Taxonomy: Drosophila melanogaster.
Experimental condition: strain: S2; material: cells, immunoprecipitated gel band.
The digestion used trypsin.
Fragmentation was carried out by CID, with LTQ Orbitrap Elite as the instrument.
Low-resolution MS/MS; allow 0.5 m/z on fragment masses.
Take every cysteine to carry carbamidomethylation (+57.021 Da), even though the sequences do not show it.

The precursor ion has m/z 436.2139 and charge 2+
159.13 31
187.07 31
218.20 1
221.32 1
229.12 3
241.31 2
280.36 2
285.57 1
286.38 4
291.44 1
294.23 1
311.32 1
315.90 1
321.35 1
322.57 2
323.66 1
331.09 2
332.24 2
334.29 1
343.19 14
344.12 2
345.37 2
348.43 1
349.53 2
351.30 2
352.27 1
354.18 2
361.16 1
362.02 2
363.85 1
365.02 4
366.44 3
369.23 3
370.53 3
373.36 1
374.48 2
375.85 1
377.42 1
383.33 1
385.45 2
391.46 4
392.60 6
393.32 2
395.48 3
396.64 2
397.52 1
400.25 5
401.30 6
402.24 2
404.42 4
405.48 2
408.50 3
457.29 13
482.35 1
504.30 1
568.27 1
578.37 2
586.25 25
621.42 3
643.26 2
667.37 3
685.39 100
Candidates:
1. SVVEYM(+15.99)K | 0.99
Calculated monoisotopic mass: 870.4157 Da
Explained intensity: 67%
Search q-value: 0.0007
Protein: Protein timeless (tim, P49021)
Organism: Drosophila melanogaster
Measured neutral mass: 870.413 Da
Fragment matches:
  159.13 a2
  187.07 b2
  286.38 b3
  343.19 y5 2+
  457.29 y3
  578.37 b5
  586.25 y4
  667.37 y5-H2O
  685.39 y5